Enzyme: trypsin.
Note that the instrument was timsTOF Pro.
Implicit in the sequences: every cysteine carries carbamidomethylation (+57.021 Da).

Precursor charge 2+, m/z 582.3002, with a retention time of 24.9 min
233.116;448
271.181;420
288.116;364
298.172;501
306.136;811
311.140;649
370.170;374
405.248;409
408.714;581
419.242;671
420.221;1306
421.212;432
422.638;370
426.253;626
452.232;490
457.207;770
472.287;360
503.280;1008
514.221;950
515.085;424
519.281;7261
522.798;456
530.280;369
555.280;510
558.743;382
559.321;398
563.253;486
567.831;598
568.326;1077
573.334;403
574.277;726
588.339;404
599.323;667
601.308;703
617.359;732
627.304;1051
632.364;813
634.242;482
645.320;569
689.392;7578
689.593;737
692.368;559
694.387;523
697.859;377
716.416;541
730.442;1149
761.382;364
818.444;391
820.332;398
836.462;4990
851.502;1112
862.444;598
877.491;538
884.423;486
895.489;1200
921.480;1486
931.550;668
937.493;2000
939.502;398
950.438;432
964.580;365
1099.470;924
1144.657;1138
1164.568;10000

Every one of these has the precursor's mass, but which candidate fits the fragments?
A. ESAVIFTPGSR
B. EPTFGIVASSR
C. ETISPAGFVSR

EPTFGIVASSR, labeled B. How many b and y ions does each candidate match? 1 for A, 7 for B and 0 for C.

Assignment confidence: high
Peak identities: y4 (420.221), b4-18 (457.207), b5-18 (514.221), y5 (519.281), b6-18 (627.304), y6 (632.364), b6 (645.320), y7 (689.392), y8-18 (818.444), y8 (836.462), y9 (937.493)